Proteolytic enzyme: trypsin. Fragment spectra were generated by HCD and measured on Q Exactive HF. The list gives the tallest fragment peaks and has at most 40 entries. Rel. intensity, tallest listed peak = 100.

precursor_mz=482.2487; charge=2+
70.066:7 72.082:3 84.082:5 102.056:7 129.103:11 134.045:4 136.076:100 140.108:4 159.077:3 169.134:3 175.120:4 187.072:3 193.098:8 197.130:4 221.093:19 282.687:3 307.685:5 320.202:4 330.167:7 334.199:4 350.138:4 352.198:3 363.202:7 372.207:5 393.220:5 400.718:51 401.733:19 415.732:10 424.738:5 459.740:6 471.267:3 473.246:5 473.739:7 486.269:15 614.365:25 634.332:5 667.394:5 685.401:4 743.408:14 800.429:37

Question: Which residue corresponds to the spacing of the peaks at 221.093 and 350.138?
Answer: Measured gap 129.045 versus residue mass 129.043: a match to glutamate (E).

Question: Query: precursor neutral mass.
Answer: The expression (m/z − 1.00728) × 2 evaluates to 962.483 Da.

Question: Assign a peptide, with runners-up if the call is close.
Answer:
* YGEKRPVD: 0.99

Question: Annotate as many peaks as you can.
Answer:
| m/z | ion |
|---|---|
| 70.066 | immonium P |
| 72.082 | immonium V |
| 84.082 | immonium K-NH3 |
| 102.056 | immonium E |
| 134.045 | y1 |
| 136.076 | immonium Y |
| 159.077 | internal GE-CO |
| 169.134 | internal PV-CO |
| 187.072 | internal GE |
| 193.098 | a2 |
| 197.130 | internal PV |
| 221.093 | b2 |
| 307.685 | y5++ |
| 330.167 | y3 |
| 350.138 | b3 |
| 363.202 | y6-H2O++ |
| 372.207 | y6++ |
| 400.718 | y7++ |
| 415.732 | b7++ |
| 471.267 | internal GEKR |
| 473.246 | prec-H2O++ |
| 473.739 | prec-NH3++ |
| 486.269 | y4 |
| 614.365 | y5 |
| 634.332 | b5 |
| 743.408 | y6 |
| 800.429 | y7 |